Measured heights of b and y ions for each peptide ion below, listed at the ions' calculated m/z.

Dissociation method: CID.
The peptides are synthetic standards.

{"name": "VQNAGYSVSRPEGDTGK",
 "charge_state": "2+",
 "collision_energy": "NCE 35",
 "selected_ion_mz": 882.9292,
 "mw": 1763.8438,
 "moz": [1460.676, 769.366, 946.459, 1132.559, 1062.533, 1352.644, 703.326, 1288.628, 1045.527, 1537.724, 305.182, 477.230, 1295.623, 859.427, 833.395, 1423.681, 712.344, 1561.724, 342.177, 676.826, 1618.746, 781.366, 1345.650, 819.400, 470.236, 633.299, 673.328, 809.876, 413.214, 566.783, 648.315, 420.209, 531.770, 720.331, 523.267, 644.818, 906.432],
 "intensity": [999, 704, 694, 694, 652, 610, 599, 484, 358, 315, 305, 252, 242, 221, 200, 158, 137, 116, 105, 105, 105, 84, 84, 63, 53, 53, 53, 53, 42, 42, 42, 32, 32, 32, 21, 21, 11],
 "ann": ["b14+", "y15++", "y9+", "y11+", "b10+", "y13+", "y7+", "b12+", "y10+", "y15+", "y3+", "y5+", "y12+", "y8+", "y16++", "y14+", "y14++", "b15+", "b3+", "y13++", "b16+", "b15++", "b13+", "b8+", "b5+", "b6+", "b13++", "b16++", "b4+", "y11++", "y12++", "y4+", "b10++", "b7+", "y10++", "b12++", "b9+"]}

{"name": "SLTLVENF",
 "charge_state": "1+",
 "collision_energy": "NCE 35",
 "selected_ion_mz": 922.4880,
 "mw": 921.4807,
 "moz": [757.409, 514.324, 722.372, 643.366, 508.240, 415.255, 621.324, 302.171, 409.172, 835.456],
 "intensity": [999, 589, 559, 470, 190, 130, 90, 30, 30, 30],
 "ann": ["b7+", "b5+", "y6+", "b6+", "y4+", "b4+", "y5+", "b3+", "y3+", "y7+"]}

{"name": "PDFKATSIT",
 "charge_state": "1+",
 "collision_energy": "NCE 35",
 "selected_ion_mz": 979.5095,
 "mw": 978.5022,
 "moz": [860.451, 767.430, 747.367, 660.335, 488.250, 559.287, 360.155, 620.361],
 "intensity": [999, 220, 120, 80, 50, 50, 20, 20],
 "ann": ["b8+", "y7+", "b7+", "b6+", "b4+", "b5+", "b3+", "y6+"]}